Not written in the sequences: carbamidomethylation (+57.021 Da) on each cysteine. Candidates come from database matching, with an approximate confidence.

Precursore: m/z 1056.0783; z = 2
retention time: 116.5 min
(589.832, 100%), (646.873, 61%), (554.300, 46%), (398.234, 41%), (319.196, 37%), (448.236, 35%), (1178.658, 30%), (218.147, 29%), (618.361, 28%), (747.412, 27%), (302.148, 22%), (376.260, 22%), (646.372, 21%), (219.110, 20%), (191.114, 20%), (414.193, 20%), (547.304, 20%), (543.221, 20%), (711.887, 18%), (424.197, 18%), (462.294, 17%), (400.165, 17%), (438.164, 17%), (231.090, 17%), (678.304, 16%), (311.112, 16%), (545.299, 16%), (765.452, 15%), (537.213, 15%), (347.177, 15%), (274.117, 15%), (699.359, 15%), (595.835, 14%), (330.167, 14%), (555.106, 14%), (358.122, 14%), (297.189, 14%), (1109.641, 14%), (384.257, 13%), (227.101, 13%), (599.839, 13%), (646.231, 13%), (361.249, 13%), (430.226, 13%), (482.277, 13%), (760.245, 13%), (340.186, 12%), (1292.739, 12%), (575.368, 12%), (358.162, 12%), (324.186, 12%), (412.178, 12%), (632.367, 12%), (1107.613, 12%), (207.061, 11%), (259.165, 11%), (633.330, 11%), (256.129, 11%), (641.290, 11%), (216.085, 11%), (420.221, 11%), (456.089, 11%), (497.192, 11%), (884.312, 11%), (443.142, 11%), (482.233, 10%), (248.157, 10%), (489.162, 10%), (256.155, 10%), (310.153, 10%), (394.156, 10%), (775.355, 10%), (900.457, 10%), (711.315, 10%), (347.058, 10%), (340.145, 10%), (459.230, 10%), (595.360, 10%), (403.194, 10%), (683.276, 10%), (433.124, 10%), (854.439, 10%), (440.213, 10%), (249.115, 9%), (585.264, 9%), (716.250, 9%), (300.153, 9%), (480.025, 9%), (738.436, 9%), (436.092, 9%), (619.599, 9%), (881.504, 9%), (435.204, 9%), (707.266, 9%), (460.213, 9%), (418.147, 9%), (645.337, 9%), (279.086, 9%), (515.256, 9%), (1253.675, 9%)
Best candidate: VRPELVANLDALMAAVETAK
Est. probability: 99%
Other possibilities: nothing close
Modified residues: none | Elemental formula: C92H159N25O29S | Monoisotopic mass: 2110.1456 Da | Bond coverage: 12 of 19 | Taxon: Pseudomonas phage | Observed mass: 2110.142 Da | Residues whose order the peaks leave open: V1-E4, V6-A7, N8-D10, A19-K20
Labelled peaks: y2 at 218.147 | internal-LDA at 300.153 | y3 at 319.196 | internal-VET at 330.167 | internal-PEL at 340.186 | y4-H2O at 430.226 | y4 at 448.236 | b4 at 482.277 | b10-H2O 2+ at 545.299 | y5 at 547.304 | b11 2+ at 589.832 | b5 at 595.360 | b12 2+ at 646.372 | b13 2+ at 711.887 | b14 2+ at 747.412 | b7 at 765.452 | b10 at 1107.613 | b11 at 1178.658

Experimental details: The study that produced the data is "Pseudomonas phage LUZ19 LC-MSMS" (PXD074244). Species sampled: Pseudomonas phage LUZ19. Proteomic characterisation of purified virions of the lytic Pseudomonas aeruginosa phage LUZ19, done alongside cryo-electron microscopy of the virion structure and cryo-electron tomography of its attachment to host cells. A single sample was analysed to identify the virion proteins. The digesting enzyme was trypsin. Acquired on impact II.